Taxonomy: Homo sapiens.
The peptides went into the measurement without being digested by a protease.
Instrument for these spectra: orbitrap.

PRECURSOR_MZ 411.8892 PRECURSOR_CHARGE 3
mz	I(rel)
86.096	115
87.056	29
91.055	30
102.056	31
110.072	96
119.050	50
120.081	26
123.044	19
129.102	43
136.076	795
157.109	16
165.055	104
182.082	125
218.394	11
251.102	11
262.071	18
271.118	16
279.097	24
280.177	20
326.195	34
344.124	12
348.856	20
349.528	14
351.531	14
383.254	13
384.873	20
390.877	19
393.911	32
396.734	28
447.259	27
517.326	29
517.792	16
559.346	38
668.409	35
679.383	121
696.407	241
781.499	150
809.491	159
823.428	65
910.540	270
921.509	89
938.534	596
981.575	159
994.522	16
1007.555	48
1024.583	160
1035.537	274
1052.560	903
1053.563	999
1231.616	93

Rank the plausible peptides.
RVFRHLENY (prob. 0.99)

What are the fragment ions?
mz,ion
86.096,imm L/I
87.056,imm N
102.056,imm E
110.072,imm H
120.081,imm F
136.076,imm Y
182.082,y1
279.097,y2-NH3
280.177,b4++
396.734,b6-NH3++
517.792,b8-H2O++
559.346,b4
668.409,a5
679.383,b5-NH3
696.407,b5
781.499,a6
809.491,b6
910.540,a7
921.509,b7-NH3
938.534,b7
1035.537,b8-NH3

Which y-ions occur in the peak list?
y1.